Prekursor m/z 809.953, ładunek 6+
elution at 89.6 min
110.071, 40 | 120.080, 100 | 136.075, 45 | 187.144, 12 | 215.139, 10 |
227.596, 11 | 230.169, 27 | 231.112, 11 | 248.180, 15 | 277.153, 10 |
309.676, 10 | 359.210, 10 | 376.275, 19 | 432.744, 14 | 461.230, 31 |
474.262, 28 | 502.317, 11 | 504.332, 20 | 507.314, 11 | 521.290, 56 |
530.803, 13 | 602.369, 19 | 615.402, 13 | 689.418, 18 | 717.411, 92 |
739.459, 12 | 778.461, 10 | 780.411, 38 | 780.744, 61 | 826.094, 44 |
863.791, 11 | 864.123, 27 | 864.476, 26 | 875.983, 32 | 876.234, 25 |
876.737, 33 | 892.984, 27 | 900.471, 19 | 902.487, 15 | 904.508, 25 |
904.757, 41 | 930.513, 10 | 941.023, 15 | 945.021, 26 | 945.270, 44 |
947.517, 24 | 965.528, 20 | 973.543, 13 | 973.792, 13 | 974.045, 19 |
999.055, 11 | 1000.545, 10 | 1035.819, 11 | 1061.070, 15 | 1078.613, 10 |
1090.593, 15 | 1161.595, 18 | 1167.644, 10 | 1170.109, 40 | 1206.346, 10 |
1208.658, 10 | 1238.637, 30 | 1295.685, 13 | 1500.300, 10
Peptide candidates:
- [TMT6plex]-AYGPVFTLYLGSK[TMT6plex]PTVILHGYEAVK[TMT6plex]EALIDRGEEFAGR	fairly confident
Mods: a TMT 6/10/11-plex tag on the N-terminus, a TMT 6/10/11-plex tag on K13 and a TMT 6/10/11-plex tag on K25
Calculated mass: 4853.6729 Da
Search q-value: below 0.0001
Protein: Cytochrome P450 2C29 (Cyp2c29, Q64458)
Residues: 60-97
Species: Mus musculus
Labelled peaks:
| m/z | ion |
|---|---|
| 110.071 | imm H |
| 120.080 | imm F |
| 136.075 | imm Y |
| 187.144 | int TL-CO |
| 215.139 | int TL |
| 230.169 | tag ion |
| 277.153 | int LY |
| 461.230 | y8++ |
| 502.317 | int GSK[TMT6plex] |
| 521.290 | b3 |
| 615.402 | int LGSK[TMT6plex] |
| 689.418 | a5 |
| 717.411 | b5 |
| 780.411 | y19+++ |
| 780.744 | y19+++ isotope |
| 826.094 | y20+++ |
| 863.791 | y21+++ |
| 864.123 | y21+++ isotope |
| 864.476 | b6 |
| 947.517 | b7-H2O |
| 965.528 | b7 |
| 1000.545 | y25+++ |
| 1078.613 | b8 |
| 1161.595 | y19-NH3++ |
| 1167.644 | y28+++ |
| 1170.109 | y19++ |
| 1238.637 | y20++ |
| 1500.300 | y25++ |

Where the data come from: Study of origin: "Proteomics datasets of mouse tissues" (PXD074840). Taxon: Mus musculus. For digestion, trypsin was used. Fragment spectra were generated by HCD and measured on Orbitrap Exploris 240.